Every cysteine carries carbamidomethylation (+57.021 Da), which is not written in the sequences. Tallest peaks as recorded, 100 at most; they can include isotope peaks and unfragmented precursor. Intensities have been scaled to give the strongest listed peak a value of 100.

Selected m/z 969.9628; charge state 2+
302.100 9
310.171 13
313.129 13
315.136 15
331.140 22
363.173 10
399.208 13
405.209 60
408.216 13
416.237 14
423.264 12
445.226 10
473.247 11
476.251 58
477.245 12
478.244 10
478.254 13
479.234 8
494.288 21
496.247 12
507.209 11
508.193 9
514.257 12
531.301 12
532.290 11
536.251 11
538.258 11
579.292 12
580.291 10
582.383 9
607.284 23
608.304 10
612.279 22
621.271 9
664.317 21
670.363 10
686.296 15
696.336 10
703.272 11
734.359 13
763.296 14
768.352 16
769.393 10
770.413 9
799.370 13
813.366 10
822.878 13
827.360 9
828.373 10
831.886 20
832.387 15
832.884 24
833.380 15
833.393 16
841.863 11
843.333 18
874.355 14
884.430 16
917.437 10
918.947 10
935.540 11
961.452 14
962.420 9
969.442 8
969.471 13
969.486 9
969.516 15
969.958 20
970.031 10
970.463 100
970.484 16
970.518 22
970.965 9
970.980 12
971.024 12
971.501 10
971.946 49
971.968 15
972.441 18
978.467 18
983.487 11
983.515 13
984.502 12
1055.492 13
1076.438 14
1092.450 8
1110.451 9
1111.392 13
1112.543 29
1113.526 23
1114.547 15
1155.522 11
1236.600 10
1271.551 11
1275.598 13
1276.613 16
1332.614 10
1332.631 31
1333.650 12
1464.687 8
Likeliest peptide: LYQAMGYEVDTSSAIYK
Estimated confidence: secure
Modifications: none
Chemical formula: C87H131N19O29S
Calculated monoisotopic mass: 1937.9081 Da
Backbone bonds with an ion: 13 of 16
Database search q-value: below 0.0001
Organism: Homo sapiens
Precursor neutral mass: 1937.911 Da
Residues whose order the peaks leave open: L1-Y2, Y16-K17
Peak labels: y2 +YK at 310.171 | y3 +I at 423.264 | y4 +A at 494.288 | y7 +TSS at 769.393 | y8 +D at 884.430 | y9 +V at 983.515 | y10 +E at 1112.543 | y11 +Y at 1275.598 | y12 +G at 1332.631 | y15^2+ +QAM at 831.886 | b3 +LYQ at 405.209 | b4 +A at 476.251 | b5 +M at 607.284 | b6 +G at 664.317 | b7 +Y at 827.360 | b9 +EV at 1055.492 | b11 +DT at 1271.551 | y15-18^2+ at 822.878 | a5 at 579.292 | parent-17^2+ at 961.452 | parent^2+ at 969.958 | internal-QAM at 331.140 | internal-YEVD at 507.209 | y15^2+ 13C at 832.387 | y15^2+ 13C2 at 832.884 | y15^2+ 13C3 at 833.380

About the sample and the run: Species: Homo sapiens. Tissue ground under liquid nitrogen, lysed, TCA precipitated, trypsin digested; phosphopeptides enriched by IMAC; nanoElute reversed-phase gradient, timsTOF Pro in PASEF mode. The sample: material: esophagogastric junction tissue. The enzyme used for digestion was trypsin.